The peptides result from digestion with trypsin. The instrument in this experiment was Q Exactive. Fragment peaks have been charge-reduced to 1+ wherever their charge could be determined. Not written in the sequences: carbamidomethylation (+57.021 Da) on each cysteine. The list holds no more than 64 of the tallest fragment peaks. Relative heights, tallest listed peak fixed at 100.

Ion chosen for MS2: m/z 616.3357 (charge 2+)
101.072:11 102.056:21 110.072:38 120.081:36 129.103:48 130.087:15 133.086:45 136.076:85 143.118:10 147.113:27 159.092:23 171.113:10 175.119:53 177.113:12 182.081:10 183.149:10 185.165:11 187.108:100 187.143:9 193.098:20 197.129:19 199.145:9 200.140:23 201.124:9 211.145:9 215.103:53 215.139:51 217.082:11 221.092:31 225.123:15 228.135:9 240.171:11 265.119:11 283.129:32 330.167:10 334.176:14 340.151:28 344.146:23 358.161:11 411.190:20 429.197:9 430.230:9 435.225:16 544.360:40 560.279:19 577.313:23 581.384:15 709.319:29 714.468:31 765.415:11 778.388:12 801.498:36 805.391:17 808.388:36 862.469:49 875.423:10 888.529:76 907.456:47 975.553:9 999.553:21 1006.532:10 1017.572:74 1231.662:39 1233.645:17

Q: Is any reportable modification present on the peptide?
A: No modifications to list.

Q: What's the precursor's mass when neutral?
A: The expression (m/z − 1.00728) × 2 evaluates to 1230.657 Da.

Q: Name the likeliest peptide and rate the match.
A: DVESSVAGALKR - firm

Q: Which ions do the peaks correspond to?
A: [(175.12, "y1"), (544.36, "y5"), (714.47, "y7"), (801.50, "y8"), (888.53, "y9"), (1017.57, "y10"), (215.10, "b2"), (344.15, "b3"), (999.55, "y10-H2O"), (187.11, "a2"), (1231.66, "precursor"), (228.14, "int(VAG)"), (102.06, "immonium E")]